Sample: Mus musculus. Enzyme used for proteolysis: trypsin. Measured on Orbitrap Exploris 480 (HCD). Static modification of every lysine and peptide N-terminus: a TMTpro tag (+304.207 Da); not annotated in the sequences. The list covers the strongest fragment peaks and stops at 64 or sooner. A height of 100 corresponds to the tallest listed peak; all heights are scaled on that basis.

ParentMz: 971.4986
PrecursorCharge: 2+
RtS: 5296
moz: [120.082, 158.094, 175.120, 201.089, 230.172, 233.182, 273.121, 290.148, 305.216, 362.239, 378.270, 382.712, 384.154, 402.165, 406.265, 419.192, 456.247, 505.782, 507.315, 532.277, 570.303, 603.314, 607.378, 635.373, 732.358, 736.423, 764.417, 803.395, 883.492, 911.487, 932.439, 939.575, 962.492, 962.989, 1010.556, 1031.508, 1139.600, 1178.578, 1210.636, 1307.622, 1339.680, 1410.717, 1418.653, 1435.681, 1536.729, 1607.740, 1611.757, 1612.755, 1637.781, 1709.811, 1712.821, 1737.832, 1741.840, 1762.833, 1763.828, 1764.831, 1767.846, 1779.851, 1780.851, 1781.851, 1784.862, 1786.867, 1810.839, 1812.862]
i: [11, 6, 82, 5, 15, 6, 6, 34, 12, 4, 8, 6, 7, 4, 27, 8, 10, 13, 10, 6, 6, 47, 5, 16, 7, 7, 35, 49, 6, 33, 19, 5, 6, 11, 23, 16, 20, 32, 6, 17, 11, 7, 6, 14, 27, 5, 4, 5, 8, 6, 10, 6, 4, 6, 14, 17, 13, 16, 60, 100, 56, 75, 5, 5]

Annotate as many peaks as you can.
y1 +R 175.120
y2 +D 290.148
y3 +E 419.192
y4 +I 532.277
y5 +A 603.314
y6 +E 732.358
y7 +A 803.395
y8 +E 932.439
y9 +V 1031.508
y10 +F 1178.578
y11 +E 1307.622
y12 +Q 1435.681
y13 +T 1536.729
b1 +T 406.265
b2 +T 507.315
b3 +Q 635.373
b4 +E 764.417
b5 +F 911.487
b6 +V 1010.556
b7 +E 1139.600
b8 +A 1210.636
b9 +E 1339.680
b10 +A 1410.717
y1-NH3 158.094
y2-NH3 273.121
y3-NH3 402.165
y12-NH3 1418.653
a1 378.270
a3 607.378
a4 736.423
a5 883.492
precursor-H2O++ 962.492
precursor-NH3++ 962.989
int. EA 201.089
imm F 120.082
cleaved tag 305.216

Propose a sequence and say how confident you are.
1. TTQEFVEAEAIEDR (confidence 99%)